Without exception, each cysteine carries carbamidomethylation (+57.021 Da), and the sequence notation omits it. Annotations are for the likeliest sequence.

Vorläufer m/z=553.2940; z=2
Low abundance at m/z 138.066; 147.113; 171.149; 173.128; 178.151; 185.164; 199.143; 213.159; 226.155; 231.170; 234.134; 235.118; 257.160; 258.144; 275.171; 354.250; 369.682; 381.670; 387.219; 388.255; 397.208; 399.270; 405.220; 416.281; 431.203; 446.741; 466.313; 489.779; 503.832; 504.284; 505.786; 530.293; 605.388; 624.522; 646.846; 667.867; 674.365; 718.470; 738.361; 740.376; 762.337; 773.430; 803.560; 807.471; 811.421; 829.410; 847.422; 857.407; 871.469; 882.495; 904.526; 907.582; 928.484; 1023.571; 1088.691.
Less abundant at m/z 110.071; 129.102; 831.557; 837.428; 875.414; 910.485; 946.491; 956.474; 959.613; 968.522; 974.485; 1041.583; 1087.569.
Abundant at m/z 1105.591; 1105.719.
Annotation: 110.07 imm(H) | 213.16 y2-H2O | 231.17 y2 | 235.12 b2 | 381.67 b6++ | 738.36 int. PDKM(+15.99)HL | 762.34 b6 | 807.47 y7-CH4SO | 811.42 b7-CH4SO | 847.42 a7 | 857.41 b7-H2O | 871.47 y7 | 875.41 b7 | 904.53 y8-CH4SO | 910.49 b8-CH4SO | 946.49 a8 | 956.47 b8-H2O | 968.52 y8 | 974.49 b8
Possible peptides:
  HPDKM(+15.99)HLVL (prob. 98%)
Molecular formula: C49H80N14O13S
Theoretical neutral mass: 1104.5750 Da
Mass error: -1.4 ppm
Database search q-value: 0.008
Species: Homo sapiens
Measured neutral mass: 1104.573 Da

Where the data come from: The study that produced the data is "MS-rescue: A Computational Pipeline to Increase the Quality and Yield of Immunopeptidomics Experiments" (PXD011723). The sample originates from Homo sapiens. The samples were not digested with a protease. Run on Orbitrap Fusion Lumos.